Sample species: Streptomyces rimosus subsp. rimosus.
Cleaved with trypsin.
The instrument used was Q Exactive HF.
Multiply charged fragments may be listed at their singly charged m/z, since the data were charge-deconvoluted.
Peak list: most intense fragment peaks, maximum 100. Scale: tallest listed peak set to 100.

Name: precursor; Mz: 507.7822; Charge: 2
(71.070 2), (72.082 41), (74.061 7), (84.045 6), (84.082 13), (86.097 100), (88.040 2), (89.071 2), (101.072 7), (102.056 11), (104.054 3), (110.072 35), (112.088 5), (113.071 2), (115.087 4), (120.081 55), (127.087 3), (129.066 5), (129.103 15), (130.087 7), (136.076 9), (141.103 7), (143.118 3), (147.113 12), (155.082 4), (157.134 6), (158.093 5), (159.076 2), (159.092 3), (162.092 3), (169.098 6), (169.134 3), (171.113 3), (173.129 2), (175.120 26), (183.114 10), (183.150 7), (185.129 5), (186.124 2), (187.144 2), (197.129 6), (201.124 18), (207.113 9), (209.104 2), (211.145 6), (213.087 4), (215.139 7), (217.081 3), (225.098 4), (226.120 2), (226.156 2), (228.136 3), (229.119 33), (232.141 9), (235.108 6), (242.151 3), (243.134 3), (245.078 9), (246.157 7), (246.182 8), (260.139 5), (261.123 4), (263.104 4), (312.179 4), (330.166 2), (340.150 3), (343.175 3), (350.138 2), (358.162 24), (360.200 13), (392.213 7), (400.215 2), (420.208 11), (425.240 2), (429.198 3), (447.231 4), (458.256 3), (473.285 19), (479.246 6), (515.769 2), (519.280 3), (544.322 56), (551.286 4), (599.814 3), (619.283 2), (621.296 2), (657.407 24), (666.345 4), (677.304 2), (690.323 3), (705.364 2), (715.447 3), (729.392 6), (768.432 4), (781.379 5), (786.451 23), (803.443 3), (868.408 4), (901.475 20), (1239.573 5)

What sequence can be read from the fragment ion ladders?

A neutral mass of 1013.550 Da follows from the precursor at m/z 507.7822 with charge 2+.

Here is the y series, read from the C-terminus and starting from water plus a proton (19.018):
y1 175.120: +156.102 = R
y2 232.141: +57.021 = G
y3 360.200: +128.059 = Q
y4 473.285: +113.085 = L/I
y5 544.322: +71.037 = A
y6 657.407: +113.085 = L/I
y7 786.451: +129.044 = E
y8 901.475: +115.024 = D
End of the y ladder to MH+: 113.08 = L/I

b series read N-terminus first; origin at a proton (1.007):
b2 229.119: +228.112 = a mass that would fit D + L/I, or E + V, or M + P
b3 358.162: +129.043 = E

Assigned peptide LDEIALQGR, theoretical mass 1013.551 Da. The masses do not tell L from I, so that choice is not read from the ladders.

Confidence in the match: confident, 99%
What each peak is: {"175.120": "y_1 +R", "232.141": "y_2 +G", "360.200": "y_3 +Q", "473.285": "y_4 +L", "544.322": "y_5 +A", "657.407": "y_6 +I", "786.451": "y_7 +E", "901.475": "y_8 +D", "229.119": "b_2 +LD", "358.162": "b_3 +E", "158.093": "y_1-NH3", "343.175": "y_3-NH3", "768.432": "y_7-H2O", "340.150": "b_3-H2O", "201.124": "a_2", "330.166": "a_3", "157.134": "internal-IA-CO", "185.129": "internal-IA", "215.139": "internal-EI-CO", "217.081": "internal-DE-CO", "242.151": "internal-LQ", "243.134": "internal-EI", "245.078": "internal-DE", "429.198": "internal-DEIA", "84.045": "immonium E-H2O", "86.097": "immonium L/I", "88.040": "immonium D", "101.072": "immonium Q", "102.056": "immonium E", "112.088": "immonium R-NH3"}